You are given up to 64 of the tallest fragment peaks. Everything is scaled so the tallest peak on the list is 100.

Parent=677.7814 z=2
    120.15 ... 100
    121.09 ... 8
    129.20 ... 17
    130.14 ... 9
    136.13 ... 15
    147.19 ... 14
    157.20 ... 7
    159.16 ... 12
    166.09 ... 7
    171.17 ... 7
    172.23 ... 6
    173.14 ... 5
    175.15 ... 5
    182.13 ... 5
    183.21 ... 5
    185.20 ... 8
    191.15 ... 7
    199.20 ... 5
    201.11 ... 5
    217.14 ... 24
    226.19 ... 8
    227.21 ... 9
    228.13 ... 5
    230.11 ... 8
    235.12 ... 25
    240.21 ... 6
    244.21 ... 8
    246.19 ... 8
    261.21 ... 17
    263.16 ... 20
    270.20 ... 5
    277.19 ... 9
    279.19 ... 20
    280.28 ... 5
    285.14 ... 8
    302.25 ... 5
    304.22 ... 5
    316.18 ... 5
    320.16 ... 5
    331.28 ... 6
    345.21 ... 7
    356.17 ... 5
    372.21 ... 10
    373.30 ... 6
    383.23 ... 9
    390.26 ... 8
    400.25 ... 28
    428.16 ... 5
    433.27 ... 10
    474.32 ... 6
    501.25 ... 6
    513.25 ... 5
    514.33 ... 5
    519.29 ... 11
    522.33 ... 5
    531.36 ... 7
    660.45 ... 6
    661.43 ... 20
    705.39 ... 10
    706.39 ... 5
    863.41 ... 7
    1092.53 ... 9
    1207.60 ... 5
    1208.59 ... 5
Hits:
  FDGGDSAWEENK, near certain
Mods: none
Molecular formula: C58H79N15O23
Calculated mass: 1353.5473 Da
Matched intensity: 30%
Bonds covered: 9 of 11
Protein's organism: Apis mellifera
Residues whose order the peaks leave open: G4-D5, S6-A7
Identified fragments:
mz,ion
129.20,y1-H2O
147.19,y1
159.16,imm. W
235.12,a2
244.21,y2-NH3
261.21,y2
263.16,b2
302.25,b3-H2O
320.16,b3
372.21,y3-H2O
390.26,y3
474.32,b5-H2O
501.25,y4-H2O
519.29,y4
705.39,y5
706.39,y5 isotope
863.41,y7
1092.53,y10
1207.60,y11

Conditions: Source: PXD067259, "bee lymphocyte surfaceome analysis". Derived from Apis mellifera. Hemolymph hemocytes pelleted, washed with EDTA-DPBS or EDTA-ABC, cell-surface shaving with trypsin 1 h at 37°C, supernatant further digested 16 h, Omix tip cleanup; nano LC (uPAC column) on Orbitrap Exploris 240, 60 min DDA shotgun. Experimental condition: material: hemocytes; extract: cell-surface tryptic shaving peptides. Digestion of the proteins employed trypsin. Instrument and fragmentation method: Orbitrap Exploris 240, HCD. Expect fragment mass errors of up to 0.5 m/z.